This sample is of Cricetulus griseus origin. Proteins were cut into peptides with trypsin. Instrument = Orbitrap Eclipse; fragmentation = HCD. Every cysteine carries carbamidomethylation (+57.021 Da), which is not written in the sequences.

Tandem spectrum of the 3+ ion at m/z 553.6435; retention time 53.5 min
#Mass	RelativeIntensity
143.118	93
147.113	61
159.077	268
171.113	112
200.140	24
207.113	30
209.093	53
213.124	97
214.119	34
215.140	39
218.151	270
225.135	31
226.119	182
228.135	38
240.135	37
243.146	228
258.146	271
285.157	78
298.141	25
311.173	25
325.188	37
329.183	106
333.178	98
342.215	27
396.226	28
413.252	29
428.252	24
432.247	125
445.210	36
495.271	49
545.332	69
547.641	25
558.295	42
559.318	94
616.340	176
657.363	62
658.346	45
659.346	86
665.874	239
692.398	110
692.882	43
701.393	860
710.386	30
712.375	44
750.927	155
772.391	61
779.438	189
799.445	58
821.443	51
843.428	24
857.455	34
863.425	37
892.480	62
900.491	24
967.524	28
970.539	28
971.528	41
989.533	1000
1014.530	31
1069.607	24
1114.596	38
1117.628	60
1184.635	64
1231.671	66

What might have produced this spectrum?
TGVAVNKPAEFIVDAK
Estimated confidence: 0.99

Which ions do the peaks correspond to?
y1 147.11, y2 218.15, y3 333.18, y4 432.25, y5 545.33, y6 692.40, y7 821.44, y8 892.48, y9 989.53, y9^2+ 495.27, y10 1117.63, y10^2+ 559.32, y11 1231.67, y11^2+ 616.34, y12^2+ 665.87, y13^2+ 701.39, y14^2+ 750.93, y15^2+ 779.44, b2 159.08, b3 258.15, b4 329.18, b5 428.25, b10 967.52, b11 1114.60, y2-18 200.14, y9-18 971.53, y12-17^2+ 657.36, y13-17^2+ 692.88, b3-18 240.14, b4-18 311.17, precursor-18^3+ 547.64, internal VA-28 143.12, internal VA 171.11, internal VN 214.12, internal GVA 228.14, internal NK 243.15, internal AVN 285.16, internal PAE 298.14, internal VNK 342.22, internal AVNK 413.25, internal PAEF 445.21, internal PAEFI 558.30

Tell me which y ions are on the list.
y1, y2, y3, y4, y5, y6, y7, y8, y9, y10, y11, y12, y13, y14 and y15.

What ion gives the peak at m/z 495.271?
The ion observed at m/z 495.271 is y9^2+. It represents the last 9 residues (PAEFIVDAK), charge 2+.